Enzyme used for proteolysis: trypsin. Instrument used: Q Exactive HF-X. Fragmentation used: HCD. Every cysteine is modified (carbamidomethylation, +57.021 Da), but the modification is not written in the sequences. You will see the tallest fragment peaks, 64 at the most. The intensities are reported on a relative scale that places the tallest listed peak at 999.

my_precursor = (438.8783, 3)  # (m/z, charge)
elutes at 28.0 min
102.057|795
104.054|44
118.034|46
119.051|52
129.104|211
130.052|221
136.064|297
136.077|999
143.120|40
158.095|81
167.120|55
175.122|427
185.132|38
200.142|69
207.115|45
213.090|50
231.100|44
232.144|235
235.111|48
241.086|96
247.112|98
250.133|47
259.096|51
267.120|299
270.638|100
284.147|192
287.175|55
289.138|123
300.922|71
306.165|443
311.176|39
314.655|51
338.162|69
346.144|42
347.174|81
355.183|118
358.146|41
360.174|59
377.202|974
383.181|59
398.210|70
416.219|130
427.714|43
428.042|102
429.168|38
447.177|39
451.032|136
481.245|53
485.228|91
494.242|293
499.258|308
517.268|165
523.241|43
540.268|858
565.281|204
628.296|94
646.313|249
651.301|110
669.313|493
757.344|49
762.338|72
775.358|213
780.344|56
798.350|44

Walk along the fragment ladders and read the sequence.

The 3+ precursor at m/z 438.8783 corresponds to a neutral mass of 1313.613 Da.

We read the y series from the C-terminus, starting from water plus a proton (19.018):
y1 175.122: +156.104 = R
y2 306.165: +131.043 = M
y3 377.202: +71.037 = A
y4 540.268: +163.066 = Y
y5 669.313: +129.045 = E
y6 798.350: +129.037 = E
Interval from the last y ion to the full peptide (MH+): 516.27 = a gap of unknown composition

b ions in order from the N-terminus, measured from a proton (1.007):
b2 200.142: +199.135 = a gap, perhaps A + K
b3 287.175: +87.033 = S
b4 416.219: +129.044 = E
b5 517.268: +101.049 = T
b6 646.313: +129.045 = E
b7 775.358: +129.045 = E

What the steps support is <gap 199.135>SETEEYAMR; they leave the rest open.

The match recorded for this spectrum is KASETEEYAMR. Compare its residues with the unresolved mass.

199.135 Da is KA, whose residues add up to 199.132.
Its calculated mass is 1313.592 Da, and the precursor gives 1313.613.

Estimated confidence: confident
Identified fragments: 175.122 -> y1, 306.165 -> y2, 377.202 -> y3, 540.268 -> y4, 270.638 -> y4^2, 669.313 -> y5, 798.350 -> y6, 200.142 -> b2, 287.175 -> b3, 416.219 -> b4, 517.268 -> b5, 646.313 -> b6, 775.358 -> b7, 158.095 -> y1-17, 289.138 -> y2-17, 360.174 -> y3-17, 523.241 -> y4-17, 651.301 -> y5-18, 780.344 -> y6-18, 398.210 -> b4-18, 499.258 -> b5-18, 250.133 -> b5-18^2, 314.655 -> b6-18^2, 757.344 -> b7-18, 207.115 -> internal YA-28, 213.090 -> internal ET-18, 231.100 -> internal ET, 235.111 -> internal YA, 241.086 -> internal EE-18, 259.096 -> internal EE, 447.177 -> internal SETE, 102.057 -> imm(E), 104.054 -> imm(M), 136.077 -> imm(Y)